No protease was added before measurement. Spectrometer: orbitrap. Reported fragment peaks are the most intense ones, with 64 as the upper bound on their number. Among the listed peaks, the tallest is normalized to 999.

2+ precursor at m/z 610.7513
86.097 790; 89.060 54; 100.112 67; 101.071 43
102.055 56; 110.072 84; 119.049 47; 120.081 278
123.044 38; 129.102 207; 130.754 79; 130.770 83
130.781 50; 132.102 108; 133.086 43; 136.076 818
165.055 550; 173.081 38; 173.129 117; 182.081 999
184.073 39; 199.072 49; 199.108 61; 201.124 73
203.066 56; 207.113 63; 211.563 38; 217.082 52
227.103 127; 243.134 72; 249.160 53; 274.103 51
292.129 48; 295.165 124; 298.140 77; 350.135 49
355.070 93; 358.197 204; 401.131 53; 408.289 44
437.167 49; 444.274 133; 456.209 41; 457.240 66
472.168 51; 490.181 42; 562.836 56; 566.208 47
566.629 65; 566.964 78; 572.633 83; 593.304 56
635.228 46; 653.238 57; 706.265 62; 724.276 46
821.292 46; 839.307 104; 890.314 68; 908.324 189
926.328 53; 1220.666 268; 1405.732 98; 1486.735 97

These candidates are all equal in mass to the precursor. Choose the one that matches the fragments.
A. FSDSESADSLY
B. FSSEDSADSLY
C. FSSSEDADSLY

Candidate A: FSDSESADSLY. b and y ion matches: 9 for A, 7 for B and 6 for C.

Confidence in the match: firm
Fragment annotation:
182.08 → y1
136.08 → Y immonium
86.10 → L/I immonium
120.08 → F immonium
908.32 → b9-H2O
295.17 → y2
173.13 → internal SL-CO
839.31 → b8
201.12 → internal SL
207.11 → a2
706.27 → b7-H2O
653.24 → b6
203.07 → internal SD
102.06 → E immonium
926.33 → b9
217.08 → internal SE
274.10 → internal SAD
199.07 → internal SE-H2O
437.17 → b4
350.14 → b3
566.21 → b5
724.28 → b7
635.23 → b6-H2O
821.29 → b8-H2O